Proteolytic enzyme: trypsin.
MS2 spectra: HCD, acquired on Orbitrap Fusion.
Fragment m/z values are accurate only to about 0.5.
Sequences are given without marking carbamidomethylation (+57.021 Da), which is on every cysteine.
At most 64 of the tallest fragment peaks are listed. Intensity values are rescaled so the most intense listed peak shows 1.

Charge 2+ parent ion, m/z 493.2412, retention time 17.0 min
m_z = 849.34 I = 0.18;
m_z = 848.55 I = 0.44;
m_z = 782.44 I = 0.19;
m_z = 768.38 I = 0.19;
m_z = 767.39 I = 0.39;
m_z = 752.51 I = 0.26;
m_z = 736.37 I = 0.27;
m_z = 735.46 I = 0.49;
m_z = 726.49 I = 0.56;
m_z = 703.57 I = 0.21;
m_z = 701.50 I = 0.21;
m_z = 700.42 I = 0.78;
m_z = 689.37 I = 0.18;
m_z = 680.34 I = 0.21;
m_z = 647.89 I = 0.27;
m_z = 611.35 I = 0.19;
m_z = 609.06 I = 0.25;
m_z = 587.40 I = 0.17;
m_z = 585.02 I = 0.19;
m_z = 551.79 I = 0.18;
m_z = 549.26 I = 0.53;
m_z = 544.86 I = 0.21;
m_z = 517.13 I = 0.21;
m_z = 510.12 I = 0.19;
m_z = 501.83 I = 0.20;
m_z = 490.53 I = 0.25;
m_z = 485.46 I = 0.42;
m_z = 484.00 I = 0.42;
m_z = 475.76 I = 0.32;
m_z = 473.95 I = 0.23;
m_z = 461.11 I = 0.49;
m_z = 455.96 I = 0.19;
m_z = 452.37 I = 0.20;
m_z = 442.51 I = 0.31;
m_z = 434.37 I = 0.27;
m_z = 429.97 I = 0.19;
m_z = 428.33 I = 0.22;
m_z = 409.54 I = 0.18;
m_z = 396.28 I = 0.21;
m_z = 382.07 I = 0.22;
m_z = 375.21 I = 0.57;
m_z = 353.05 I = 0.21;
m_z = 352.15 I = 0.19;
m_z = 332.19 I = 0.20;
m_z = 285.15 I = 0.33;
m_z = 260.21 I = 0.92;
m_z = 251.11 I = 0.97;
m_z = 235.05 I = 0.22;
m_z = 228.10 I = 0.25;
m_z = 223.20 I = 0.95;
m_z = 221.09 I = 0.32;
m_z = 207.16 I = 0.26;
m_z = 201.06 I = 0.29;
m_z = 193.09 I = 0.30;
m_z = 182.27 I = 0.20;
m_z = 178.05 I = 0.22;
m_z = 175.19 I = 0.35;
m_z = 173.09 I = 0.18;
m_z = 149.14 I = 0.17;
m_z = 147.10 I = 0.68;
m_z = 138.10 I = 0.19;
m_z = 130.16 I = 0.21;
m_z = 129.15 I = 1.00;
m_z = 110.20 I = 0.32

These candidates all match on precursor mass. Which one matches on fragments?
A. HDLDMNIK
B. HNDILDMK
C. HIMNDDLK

The answer is C.

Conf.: 99%
Fragment assignments:
y1-H2O 129.15
y1 147.10
a2 223.20
b2 251.11
y2 260.21
y3 375.21
b3 382.07
parent-H2O 2+ 484.00
b5 611.35
b6 726.49
y6 735.46
y6 isotope 736.37
y7 848.55